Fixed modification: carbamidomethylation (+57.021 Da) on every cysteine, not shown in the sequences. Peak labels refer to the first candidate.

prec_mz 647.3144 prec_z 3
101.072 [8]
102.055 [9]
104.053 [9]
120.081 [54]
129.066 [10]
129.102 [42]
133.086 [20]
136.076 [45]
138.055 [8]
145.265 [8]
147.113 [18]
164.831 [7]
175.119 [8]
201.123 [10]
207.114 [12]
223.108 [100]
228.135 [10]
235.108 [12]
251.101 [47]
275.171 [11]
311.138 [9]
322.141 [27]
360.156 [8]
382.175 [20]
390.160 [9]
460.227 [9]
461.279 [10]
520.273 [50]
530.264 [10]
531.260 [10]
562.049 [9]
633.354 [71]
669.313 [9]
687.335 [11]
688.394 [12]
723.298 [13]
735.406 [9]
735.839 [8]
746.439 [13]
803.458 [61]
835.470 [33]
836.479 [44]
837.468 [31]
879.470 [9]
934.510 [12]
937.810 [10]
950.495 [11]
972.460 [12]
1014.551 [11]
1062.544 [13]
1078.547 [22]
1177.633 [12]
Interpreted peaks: 147.113 is y1 +K, 275.171 is y3 +GA, 520.273 is y6 +SSA, 633.354 is y7 +L, 746.439 is y8 +L, 803.458 is y9 +G, 950.495 is y10 +M[Oxidation], 1078.547 is y12 +GA, 1177.633 is y13 +V, 251.101 is b2 +SY, 322.141 is b3 +A, 129.102 is y1-H2O, 201.123 is y2-NH3, 1014.551 is y12-CH4SO, 531.260 is y12-NH3(2+), 223.108 is a2, 101.072 is internal GA-CO, 129.066 is internal GA, 207.114 is internal YA-CO, 228.135 is internal VGA, 235.108 is internal YA, 311.138 is internal YF, 382.175 is internal AYF, 104.053 is immonium M, 120.081 is immonium F, 136.076 is immonium Y
Likeliest peptide: SYAYFMVGAM[Oxidation]GLLSSAGAK
Assignment confidence: 55%
Alternatives: SYAYFM[Oxidation]VGAMGLLSSAGAK (confidence 40%)
Same sequence; the site is what is uncertain.
Protein match: Cytochrome b-c1 complex subunit Rieske, mitochondrial (RIP1, P08067)
Position in protein: 54-72
Protein's organism: Saccharomyces cerevisiae
Measured neutral mass: 1938.921 Da

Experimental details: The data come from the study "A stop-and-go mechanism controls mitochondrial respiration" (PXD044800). Origin (species): Saccharomyces cerevisiae. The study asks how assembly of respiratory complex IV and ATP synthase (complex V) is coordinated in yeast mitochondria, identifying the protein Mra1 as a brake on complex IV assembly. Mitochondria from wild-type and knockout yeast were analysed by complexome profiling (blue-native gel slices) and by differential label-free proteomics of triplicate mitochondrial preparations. Sample conditions: material: mitochondria. Enzymatic digestion was performed using trypsin. Note that the instrument was Orbitrap Exploris 480.